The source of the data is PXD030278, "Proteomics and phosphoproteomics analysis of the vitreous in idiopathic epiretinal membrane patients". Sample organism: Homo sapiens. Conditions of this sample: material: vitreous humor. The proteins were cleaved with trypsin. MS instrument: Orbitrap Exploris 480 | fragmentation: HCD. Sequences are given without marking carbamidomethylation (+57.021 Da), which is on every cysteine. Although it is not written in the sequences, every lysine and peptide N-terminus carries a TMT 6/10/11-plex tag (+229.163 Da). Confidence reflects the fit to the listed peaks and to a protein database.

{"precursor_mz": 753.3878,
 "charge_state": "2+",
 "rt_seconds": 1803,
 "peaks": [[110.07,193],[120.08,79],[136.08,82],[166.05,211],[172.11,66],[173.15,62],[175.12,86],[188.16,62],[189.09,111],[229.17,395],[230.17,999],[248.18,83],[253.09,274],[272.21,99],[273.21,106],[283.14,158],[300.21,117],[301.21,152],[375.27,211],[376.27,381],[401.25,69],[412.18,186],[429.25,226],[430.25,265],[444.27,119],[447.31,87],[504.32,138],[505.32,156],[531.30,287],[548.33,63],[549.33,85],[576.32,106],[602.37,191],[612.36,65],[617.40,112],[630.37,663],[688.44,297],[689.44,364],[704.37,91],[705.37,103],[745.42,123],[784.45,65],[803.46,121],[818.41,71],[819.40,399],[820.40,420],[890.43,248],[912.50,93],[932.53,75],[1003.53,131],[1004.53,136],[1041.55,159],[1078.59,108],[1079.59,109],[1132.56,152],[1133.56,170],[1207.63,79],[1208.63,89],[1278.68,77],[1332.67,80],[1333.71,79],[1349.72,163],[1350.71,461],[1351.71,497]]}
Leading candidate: VDSVPGQEVLSM[Oxidation] (prob. 99%)
Mods: oxidation on M12 | Elemental formula: C61[13C]4H109N14[15N]O23S | Calculated monoisotopic mass: 1504.7646 Da | Mass error: -2.4 ppm | Bond coverage: 8 of 11 | Source protein: Retinol-binding protein 3 (RBP3, P10745) | Residues: 135-146
Fragment annotation: 166.05 = y1+; 189.09 = y2-CH4SO+; 230.17 = tag ion; 253.09 = y2+; 444.27 = b2+; 531.30 = b3+; 602.37 = a4+; 612.36 = b4-H2O+; 630.37 = b4+; 784.45 = b6+; 912.50 = b7+; 1041.55 = b8+